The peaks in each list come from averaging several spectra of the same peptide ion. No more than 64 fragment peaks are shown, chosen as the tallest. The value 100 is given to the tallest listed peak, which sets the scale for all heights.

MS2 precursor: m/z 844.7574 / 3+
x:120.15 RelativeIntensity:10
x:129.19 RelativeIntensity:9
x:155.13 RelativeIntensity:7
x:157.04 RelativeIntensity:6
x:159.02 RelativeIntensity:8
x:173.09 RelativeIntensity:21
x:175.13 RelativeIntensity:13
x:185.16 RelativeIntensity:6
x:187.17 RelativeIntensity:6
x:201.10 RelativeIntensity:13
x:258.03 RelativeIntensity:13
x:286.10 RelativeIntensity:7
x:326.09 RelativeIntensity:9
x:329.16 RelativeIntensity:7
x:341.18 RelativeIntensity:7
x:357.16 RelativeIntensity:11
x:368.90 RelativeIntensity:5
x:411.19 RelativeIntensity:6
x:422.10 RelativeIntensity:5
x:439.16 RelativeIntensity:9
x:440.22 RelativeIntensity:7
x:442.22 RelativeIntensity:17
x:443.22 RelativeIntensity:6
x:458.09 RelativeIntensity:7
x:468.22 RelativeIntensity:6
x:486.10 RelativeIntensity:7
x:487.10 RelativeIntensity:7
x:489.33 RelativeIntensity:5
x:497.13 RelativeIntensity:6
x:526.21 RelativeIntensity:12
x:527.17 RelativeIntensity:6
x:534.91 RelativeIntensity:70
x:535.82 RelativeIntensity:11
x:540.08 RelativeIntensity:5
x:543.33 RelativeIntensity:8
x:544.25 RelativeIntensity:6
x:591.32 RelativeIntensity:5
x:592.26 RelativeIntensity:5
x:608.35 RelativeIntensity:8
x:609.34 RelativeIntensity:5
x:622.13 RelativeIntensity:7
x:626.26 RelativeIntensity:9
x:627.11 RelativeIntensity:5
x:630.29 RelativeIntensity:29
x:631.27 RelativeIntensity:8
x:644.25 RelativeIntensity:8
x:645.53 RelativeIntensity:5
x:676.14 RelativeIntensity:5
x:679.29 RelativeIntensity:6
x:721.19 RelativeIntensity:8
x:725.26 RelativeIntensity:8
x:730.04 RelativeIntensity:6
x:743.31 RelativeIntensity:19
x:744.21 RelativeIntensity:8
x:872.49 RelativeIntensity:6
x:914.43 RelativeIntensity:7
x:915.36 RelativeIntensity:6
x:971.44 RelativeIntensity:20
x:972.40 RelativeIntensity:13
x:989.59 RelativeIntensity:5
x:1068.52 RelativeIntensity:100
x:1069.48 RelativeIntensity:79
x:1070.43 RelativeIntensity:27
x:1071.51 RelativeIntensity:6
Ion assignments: 175.13 y1 +R, 442.22 y4 +PAV, 543.33 y5 +T, 630.29 y6 +S, 914.43 y9 +GNL, 971.44 y10 +G, 1068.52 y11 +P, 534.91 y11(2+), 201.10 b2 +SL, 258.03 b3 +G, 357.16 b4 +V, 486.10 b5 +E, 644.25 b7 +SA, 157.04 y1-H2O, 526.21 y5-NH3, 468.22 b5-H2O, 329.16 a4, 173.09 a2 or y3(2+), 626.26 b7-H2O or b13(2+), 743.31 b8 or y7, 120.15 imm F, 443.22 y4 13C, 631.27 y6 13C, 972.40 y10 13C, 1069.48 y11 13C
Peptide: SLGVESAVFSSEGN[Deamidated]VPGGNLSTPAVR - 70% / SLGVESAVFSSEGNVPGGN[Deamidated]LSTPAVR - 30%
The peaks do not settle the modification site.

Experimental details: The sample derives from Zea mays. Fragmented using HCD. Fragment masses are of low resolution, good to about 0.5 m/z.